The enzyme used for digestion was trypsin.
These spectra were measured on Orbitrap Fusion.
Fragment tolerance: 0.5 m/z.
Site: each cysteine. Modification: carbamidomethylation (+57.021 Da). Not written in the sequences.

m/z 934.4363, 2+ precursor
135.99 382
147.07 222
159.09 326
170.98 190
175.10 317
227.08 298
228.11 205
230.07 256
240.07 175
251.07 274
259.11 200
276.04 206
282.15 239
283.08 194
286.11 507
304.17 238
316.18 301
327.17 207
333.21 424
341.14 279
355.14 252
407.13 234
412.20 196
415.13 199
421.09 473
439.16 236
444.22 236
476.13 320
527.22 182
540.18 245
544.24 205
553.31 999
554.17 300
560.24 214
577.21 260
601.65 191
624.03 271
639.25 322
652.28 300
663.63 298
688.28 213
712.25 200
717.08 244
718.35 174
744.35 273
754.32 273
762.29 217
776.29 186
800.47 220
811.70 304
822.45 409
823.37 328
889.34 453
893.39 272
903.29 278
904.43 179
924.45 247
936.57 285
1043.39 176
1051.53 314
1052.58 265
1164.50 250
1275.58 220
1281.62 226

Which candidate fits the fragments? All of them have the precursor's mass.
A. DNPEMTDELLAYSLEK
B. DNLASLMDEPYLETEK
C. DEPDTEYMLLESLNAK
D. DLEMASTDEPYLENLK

Which one? A, DNPEMTDELLAYSLEK. Count the b and y ions that match: 10 for A, 3 for B, 2 for C and 2 for D.

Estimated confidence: very strong
Annotated peaks: imm(Y) 135.99 | y5 639.25 | y4 476.13 | y8 936.57 | b2 230.07 | b4-NH3 439.16 | y11 1281.62 | y1 147.07 | b6 688.28 | b3 327.17 | y2 276.04 | y2-NH3 259.11